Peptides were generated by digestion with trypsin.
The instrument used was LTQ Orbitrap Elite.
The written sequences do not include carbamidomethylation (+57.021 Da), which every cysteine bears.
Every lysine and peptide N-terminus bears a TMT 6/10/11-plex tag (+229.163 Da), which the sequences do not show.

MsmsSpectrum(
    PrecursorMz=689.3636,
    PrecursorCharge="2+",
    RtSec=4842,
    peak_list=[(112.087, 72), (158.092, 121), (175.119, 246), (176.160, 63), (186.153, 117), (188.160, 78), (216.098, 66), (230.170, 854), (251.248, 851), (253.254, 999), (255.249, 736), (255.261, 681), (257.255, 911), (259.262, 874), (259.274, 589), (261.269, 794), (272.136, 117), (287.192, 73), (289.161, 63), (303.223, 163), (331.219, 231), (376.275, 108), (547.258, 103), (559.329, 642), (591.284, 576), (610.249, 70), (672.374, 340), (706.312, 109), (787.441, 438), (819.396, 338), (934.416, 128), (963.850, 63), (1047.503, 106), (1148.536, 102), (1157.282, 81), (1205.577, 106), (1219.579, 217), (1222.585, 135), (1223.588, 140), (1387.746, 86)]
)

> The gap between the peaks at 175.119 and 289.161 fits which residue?
Taking the difference yields 114.042, in agreement with asparagine (N), residue mass 114.043.

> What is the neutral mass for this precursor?
That works out to 1376.713 Da: (m/z − 1.00728) × 2.

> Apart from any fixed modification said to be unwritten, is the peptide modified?
No modification to report.

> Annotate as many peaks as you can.
112.087 imm R-NH3; 158.092 y1-NH3; 175.119 y1; 230.170 intact tag; 272.136 y2-NH3; 289.161 y2; 303.223 a1; 331.219 b1; 559.329 b3; 591.284 y5; 706.312 y6; 787.441 b5; 819.396 y7; 934.416 y8; 1047.503 y9

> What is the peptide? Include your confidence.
{"TIDIDTNSNR": "very strong"}

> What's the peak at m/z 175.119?
m/z: 175.119 | Ion: y1 | Description: the last residue (R), charge 1+

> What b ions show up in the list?
b1, b3 and b5.